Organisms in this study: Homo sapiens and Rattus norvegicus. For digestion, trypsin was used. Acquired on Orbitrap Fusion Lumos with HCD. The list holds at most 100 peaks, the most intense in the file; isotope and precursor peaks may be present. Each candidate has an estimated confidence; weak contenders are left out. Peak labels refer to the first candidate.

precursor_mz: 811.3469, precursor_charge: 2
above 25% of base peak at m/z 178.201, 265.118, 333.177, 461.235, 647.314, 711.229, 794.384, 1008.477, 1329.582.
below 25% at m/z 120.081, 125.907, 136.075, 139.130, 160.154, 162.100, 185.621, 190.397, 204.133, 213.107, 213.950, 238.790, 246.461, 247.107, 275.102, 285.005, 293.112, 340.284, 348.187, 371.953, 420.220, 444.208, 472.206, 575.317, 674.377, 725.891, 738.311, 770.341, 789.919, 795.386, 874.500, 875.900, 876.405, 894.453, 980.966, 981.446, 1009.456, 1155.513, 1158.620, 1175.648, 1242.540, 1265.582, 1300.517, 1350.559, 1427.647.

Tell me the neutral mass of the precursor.
The calculation (m/z − 1.00728) × 2 returns 1620.679 Da.

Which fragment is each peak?
- 794.38: y6
- 647.31: y5
- 265.12: a2
- 1008.48: y8
- 1329.58: y11
- 333.18: y3
- 461.24: y4
- 711.23: b6-18
- 795.39: y6+i
- 1155.51: y9
- 293.11: b2
- 1242.54: y10
- 1265.58: y11-64
- 444.21: y4-17
- 275.10: b2-18
- 136.08: Y immonium
- 204.13: y2
- 738.31: y12-17^2
- 120.08: F immonium

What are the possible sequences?
1) EYSSM(+15.99)DVFWQEGK (secure, 99%)

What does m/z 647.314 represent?
It is y5 at m/z 647.314: the last 5 residues (WQEGK), charge 1+.

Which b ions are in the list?
b2.

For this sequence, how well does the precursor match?
Error +1.6 ppm vs. calculated m/z 811.3456.